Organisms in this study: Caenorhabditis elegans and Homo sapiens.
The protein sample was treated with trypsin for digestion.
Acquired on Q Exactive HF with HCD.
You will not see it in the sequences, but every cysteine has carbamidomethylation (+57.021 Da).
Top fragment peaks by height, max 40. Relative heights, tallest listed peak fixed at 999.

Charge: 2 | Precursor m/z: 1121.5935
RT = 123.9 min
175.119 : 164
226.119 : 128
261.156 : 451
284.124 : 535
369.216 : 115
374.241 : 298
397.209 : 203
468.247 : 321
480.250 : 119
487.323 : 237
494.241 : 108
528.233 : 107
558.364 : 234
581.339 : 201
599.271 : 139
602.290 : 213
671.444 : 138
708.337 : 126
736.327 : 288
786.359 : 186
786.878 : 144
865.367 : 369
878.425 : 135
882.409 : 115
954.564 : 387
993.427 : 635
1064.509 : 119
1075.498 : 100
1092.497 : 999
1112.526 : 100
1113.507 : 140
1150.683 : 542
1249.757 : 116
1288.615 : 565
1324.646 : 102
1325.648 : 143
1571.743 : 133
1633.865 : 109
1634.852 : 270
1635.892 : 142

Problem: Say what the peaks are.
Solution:
y2 261.156
internal PAD 284.124
y3 374.241
internal PADI 397.209
internal PADIA 468.247
y4 487.323
b5 528.233
y5 558.364
b6 599.271
y6 671.444
a7 708.337
b7 736.327
b15++ 786.359
b8 865.367
b17++ 878.425
y9 954.564
b9 993.427
a10 1064.509
b10 1092.497
y11 1150.683
y12 1249.757
b12 1288.615
b15 1571.743

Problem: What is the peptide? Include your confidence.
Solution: PATEEAHEQVPVPADIALLNK, 99%